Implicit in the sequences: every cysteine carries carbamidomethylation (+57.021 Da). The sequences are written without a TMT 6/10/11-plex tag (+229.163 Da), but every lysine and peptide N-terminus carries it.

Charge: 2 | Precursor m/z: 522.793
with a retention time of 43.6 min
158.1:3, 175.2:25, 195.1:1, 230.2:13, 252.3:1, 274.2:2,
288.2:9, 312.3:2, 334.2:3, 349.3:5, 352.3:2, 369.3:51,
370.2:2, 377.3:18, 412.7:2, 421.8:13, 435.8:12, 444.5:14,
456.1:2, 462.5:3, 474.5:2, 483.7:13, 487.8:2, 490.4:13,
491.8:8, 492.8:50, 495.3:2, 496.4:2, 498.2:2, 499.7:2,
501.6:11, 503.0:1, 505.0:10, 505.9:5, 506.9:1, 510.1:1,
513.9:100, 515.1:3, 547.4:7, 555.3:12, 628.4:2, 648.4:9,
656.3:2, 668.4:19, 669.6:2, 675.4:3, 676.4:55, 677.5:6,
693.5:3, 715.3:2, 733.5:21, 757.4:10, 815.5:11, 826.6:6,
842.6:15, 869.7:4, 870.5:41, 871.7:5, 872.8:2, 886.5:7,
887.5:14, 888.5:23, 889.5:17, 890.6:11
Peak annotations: 175.2 y1 +R, 312.3 y2 +H, 369.3 y3 +G, 555.3 y5 +GE, 668.4 y6 +I, 377.3 b1 +F, 490.4 b2 +I, 547.4 b3 +G, 676.4 b4 +E, 733.5 b5 +G, 870.5 b6 +H, 435.8 b6(2+), 158.1 y1-NH3, 352.3 y3-NH3, 349.3 a1, 462.5 a2, 513.9 parent-H2O(2+), 370.2 y3 13C, 677.5 b4 13C, 871.7 b6 13C
ID: FIGEGHR (prob. 0.99)
Molecular formula: C44[13C]4H74N13[15N]O12
Calculated monoisotopic mass: 1043.5715 Da
Share of listed intensity explained: 56%
From protein: ornithine carbamoyltransferase (PAPYR_676, M4QW99)
Organism: Paratrimastix pyriformis
Neutral mass: 1043.571 Da
Order not fixed by the main ion series: none

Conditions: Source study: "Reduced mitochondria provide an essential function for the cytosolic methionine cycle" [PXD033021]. Taxon: Paratrimastix pyriformis. Recorded for this sample: material: cells; tmt channels: differential centrifugation subcellular fractions (LOPIT). The digest was prepared with trypsin. Fragmentation: CID; instrument: Orbitrap Fusion. Fragments were measured at unit resolution, so match them within 0.5 m/z.